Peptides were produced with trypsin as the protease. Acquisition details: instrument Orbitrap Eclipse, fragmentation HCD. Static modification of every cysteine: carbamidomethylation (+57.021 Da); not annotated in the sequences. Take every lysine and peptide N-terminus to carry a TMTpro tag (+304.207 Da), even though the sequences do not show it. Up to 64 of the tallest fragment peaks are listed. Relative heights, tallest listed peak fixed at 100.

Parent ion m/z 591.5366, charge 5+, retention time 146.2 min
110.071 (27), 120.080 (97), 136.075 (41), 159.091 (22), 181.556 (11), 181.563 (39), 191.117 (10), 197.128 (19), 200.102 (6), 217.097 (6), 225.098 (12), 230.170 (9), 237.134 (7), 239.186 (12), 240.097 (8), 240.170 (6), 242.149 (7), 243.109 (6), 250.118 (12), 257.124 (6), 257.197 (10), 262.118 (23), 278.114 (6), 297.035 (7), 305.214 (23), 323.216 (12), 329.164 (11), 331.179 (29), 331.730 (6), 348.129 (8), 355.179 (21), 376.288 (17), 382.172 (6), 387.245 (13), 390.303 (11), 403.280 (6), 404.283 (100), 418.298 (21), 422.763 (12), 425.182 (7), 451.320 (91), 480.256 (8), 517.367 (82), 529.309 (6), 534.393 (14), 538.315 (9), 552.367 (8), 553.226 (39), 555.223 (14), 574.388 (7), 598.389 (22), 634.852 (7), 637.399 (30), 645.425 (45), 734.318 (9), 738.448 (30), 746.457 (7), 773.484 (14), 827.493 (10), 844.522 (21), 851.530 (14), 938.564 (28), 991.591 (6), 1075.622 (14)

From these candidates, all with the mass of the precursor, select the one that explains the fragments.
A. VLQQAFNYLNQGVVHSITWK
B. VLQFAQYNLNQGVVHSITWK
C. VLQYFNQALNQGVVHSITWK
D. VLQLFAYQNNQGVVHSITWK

Choice A (VLQQAFNYLNQGVVHSITWK). A count of matched b and y ions gives 13 for A, 11 for B, 10 for C and 10 for D.

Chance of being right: 0.99
Labelled peaks: {"immonium H": 110.07, "immonium F": 120.08, "immonium Y": 136.08, "immonium W": 159.09, "int(QA)": 200.10, "int(HS)": 225.10, "int(VH)": 237.13, "int(LQ)": 242.15, "int(NQ)": 243.11, "int(NY-CO)": 250.12, "int(QQ)": 257.12, "int(FN)": 262.12, "int(NY)": 278.11, "tag ion": 305.21, "a1": 376.29, "b1": 404.28, "int(FNY)": 425.18, "y1": 451.32, "b2": 517.37, "y6-H2O++": 529.31, "y6++": 538.32, "y2": 637.40, "b3": 645.43, "y3": 738.45, "b4": 773.48, "b5-NH3": 827.49, "b5": 844.52, "y4": 851.53, "y5": 938.56, "b6": 991.59, "y6": 1075.62}